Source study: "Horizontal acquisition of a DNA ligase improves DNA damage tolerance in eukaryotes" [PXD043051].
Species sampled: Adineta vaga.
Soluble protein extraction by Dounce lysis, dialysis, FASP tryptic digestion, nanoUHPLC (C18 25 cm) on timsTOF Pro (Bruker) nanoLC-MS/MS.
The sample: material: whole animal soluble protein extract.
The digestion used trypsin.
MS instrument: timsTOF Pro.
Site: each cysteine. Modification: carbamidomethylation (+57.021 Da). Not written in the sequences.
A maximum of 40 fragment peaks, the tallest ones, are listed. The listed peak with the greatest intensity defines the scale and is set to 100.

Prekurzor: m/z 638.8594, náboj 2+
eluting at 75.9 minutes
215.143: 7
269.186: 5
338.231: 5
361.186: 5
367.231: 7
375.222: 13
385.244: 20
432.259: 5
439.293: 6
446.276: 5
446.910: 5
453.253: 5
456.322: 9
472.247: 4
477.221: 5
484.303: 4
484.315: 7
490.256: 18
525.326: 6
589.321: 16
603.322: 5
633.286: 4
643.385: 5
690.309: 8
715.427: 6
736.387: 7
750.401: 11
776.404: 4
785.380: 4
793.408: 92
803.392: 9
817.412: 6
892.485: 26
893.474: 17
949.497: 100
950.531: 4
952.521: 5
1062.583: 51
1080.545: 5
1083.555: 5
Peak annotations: {"y3 +DLK": 375.222, "y4 +D": 490.256, "y5 +V": 589.321, "y6 +F": 736.387, "y7 +G": 793.408, "y8 +V": 892.485, "y9 +G": 949.497, "y10 +L": 1062.583, "b2 +TL": 215.143, "b4 +LG": 385.244, "b5 +V": 484.315, "y4-H2O": 472.247, "b4-H2O": 367.231, "GVGF internal": 361.186}
Peptide call: TLLGVGFVDDLK
Posterior probability: 99%
Mods: none
Molecular formula: C59H97N13O18
Matched intensity: 70%
Backbone bonds with an ion: 8 of 11
Stretches of unproven order: T1-L2, D10-K12